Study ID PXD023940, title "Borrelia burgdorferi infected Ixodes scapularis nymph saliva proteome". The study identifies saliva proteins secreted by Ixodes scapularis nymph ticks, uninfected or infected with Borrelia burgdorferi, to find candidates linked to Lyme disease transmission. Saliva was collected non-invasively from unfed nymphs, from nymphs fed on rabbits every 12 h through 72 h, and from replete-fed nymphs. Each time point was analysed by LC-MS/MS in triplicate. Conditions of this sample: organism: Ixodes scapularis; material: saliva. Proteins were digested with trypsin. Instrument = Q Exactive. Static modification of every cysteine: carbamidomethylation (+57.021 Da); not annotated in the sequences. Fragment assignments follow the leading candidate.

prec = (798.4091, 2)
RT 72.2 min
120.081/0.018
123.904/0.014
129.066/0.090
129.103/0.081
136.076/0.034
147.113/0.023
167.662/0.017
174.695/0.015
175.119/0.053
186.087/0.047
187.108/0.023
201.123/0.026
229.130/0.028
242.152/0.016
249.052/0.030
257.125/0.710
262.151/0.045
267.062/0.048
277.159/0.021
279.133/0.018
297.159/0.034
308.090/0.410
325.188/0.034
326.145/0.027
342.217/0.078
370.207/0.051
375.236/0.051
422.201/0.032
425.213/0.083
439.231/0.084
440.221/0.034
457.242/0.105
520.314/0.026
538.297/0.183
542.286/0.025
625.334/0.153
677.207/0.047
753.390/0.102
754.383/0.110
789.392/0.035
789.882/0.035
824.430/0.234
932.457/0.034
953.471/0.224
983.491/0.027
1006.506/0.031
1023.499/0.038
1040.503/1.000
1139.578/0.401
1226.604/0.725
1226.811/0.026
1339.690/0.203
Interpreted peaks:
175.119  y1 +R
262.151  y2 +S
375.236  y3 +L
538.297  y4 +Y
625.334  y5 +S
753.390  y6 +Q
824.430  y7 +A
953.471  y8 +E
1040.503  y9 +S
1139.578  y10 +V
1226.604  y11 +S
1339.690  y12 +L
129.066  b2 +AG
257.125  b3 +Q
370.207  b4 +L
457.242  b5 +S
439.231  b5-H2O
229.130  a3
342.217  a4
186.087  int(GQ)
187.108  int(SV)
201.123  int(LS)
242.152  int(QL)
136.076  immonium Y
Candidates: {"AGQLSVSEAQSYLSR": "99%"}
Elemental formula: C67H110N20O25
Precursor mass error: +5.4 ppm
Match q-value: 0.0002
From protein: Putative vitellogenin-2 (A0A4D5RIF2)
Precursor neutral mass: 1594.804 Da
Residues the ladder does not order: A1-G2